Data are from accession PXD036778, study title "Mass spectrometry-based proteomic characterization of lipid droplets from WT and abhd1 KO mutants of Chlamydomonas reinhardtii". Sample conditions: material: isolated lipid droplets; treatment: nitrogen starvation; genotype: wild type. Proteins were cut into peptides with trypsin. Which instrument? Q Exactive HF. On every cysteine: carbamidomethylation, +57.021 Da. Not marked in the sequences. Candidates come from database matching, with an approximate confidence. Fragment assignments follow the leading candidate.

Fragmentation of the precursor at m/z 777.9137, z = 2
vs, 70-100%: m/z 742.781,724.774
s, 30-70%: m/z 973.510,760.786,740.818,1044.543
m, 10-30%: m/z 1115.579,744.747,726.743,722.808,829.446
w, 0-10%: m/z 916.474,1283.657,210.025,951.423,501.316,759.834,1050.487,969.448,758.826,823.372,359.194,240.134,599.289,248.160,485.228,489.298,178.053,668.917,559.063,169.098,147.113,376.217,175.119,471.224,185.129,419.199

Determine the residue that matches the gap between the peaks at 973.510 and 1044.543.
The step is 71.033; alanine (A) has residue mass 71.037 and matches it.

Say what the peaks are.
* 175.12 = y(1)+
* 185.13 = b(2)+
* 240.13 = internal PAA
* 501.32 = y(5)+
* 829.45 = y(9)+
* 916.47 = y(10)+
* 973.51 = y(11)+
* 1044.54 = y(12)+
* 1115.58 = y(13)+
* 1283.66 = y(15)+

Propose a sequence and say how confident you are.
ALSPAAAGSGGVDAALAR [confident]

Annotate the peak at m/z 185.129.
The signal at m/z 185.129 corresponds to b(2)+, namely the first 2 residues (AL), charge 1+.

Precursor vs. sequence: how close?
Calculated m/z: 777.9154; error: -2.1 ppm.

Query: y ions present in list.
y1, y5, y9, y10, y11, y12, y13 and y15.

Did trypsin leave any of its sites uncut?
No site was missed.